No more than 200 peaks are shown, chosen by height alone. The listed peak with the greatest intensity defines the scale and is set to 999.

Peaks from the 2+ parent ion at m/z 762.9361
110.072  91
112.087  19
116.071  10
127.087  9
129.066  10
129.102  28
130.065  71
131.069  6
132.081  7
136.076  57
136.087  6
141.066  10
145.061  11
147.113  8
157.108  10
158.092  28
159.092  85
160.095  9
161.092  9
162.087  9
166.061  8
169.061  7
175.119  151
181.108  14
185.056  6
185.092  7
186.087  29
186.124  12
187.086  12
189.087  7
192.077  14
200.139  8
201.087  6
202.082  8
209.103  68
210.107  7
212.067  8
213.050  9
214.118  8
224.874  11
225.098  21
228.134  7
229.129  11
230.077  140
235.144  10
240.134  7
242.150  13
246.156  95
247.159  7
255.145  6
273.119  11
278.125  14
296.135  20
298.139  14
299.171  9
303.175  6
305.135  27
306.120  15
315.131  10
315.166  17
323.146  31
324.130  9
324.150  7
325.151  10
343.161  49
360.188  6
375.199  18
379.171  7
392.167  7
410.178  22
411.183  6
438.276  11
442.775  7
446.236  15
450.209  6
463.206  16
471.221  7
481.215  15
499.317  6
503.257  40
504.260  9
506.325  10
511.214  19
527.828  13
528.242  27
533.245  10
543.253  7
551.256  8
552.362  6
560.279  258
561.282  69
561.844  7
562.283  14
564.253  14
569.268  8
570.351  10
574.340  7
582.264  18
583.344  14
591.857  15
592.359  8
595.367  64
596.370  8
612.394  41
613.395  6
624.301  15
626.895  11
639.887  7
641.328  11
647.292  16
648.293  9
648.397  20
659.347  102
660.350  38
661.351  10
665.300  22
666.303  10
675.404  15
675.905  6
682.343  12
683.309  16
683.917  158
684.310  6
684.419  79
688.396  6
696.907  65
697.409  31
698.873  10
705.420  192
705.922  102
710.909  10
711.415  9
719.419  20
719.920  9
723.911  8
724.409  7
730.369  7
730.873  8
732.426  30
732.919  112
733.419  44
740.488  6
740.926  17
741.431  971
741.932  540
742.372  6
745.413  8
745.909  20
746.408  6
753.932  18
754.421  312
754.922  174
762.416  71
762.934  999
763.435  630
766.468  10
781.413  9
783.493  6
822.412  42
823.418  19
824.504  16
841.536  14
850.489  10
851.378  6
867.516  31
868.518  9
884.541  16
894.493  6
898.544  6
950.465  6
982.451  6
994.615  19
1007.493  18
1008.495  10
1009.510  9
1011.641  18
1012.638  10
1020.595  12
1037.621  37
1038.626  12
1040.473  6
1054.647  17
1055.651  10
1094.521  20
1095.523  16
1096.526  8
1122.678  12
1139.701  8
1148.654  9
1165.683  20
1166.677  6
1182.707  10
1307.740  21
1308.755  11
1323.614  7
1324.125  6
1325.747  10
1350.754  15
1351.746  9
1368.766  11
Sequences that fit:
* DNIQGITK(+43.01)PAIRR	very likely, 90%
PTMs: carbamylation on K8 | Monoisotopic mass: 1523.8532 Da | Precursor mass error: +2.9 ppm | Cleavages seen: 9 of 12 | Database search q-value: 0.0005 | Protein match: Histone H4 (H4C1, P62805) | Protein positions: 25-37 | Stretches of unproven order: P9-R12
Ion assignments: 112.087: immonium R-NH3 | 157.108: y1-H2O | 158.092: y1-NH3 | 175.119: y1 | 202.082: a2 | 212.067: b2-H2O | 213.050: b2-NH3 | 230.077: b2 | 299.171: IQG internal | 315.166: a3 | 325.151: b3-H2O | 343.161: b3 | 442.775: y7++ | 471.221: b4 | 499.317: y8++ | 511.214: b5-NH3 | 527.828: y9++ | 528.242: b5 | 583.344: y10-NH3++ | 591.857: y10++ | 592.359: y10++ M+1 | 595.367: y5-NH3 | 596.370: y5-NH3 M+1 | 612.394: y5 | 613.395: y5 M+1 | 624.301: b6-NH3 | 639.887: y11-NH3++ | 641.328: b6 | 648.397: y11++ | 696.907: y12-NH3++ | 697.409: y12-NH3++ M+1 | 705.420: y12++ | 705.922: y12++ M+1 | 742.372: b7 | 753.932: p-H2O++ | 754.421: p-NH3++ | 754.922: p-NH3++ M+1 | 762.934: p++ | 763.435: p++ M+1 | 766.468: y6-NH3 | 783.493: y6 | 867.516: y7-NH3 | 868.518: y7-NH3 M+1 | 884.541: y7 | 1037.621: y9-NH3 | 1038.626: y9-NH3 M+1 | 1054.647: y9 | 1055.651: y9 M+1 | 1165.683: y10-NH3 | 1166.677: y10-NH3 M+1 | 1182.707: y10 | 1350.754: b12 | 1351.746: b12 M+1

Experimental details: The analysed material came from Homo sapiens. Sample conditions: strain: SH-SY5Y; material: cells; genotype: stably expressing Tau minigene; treatment: GAPDH mRNA probe pull-down (control); extract: RNA antisense purification after UV crosslinking. The peptides come from proteins digested with trypsin. Fragmentation: HCD; instrument: Q Exactive HF.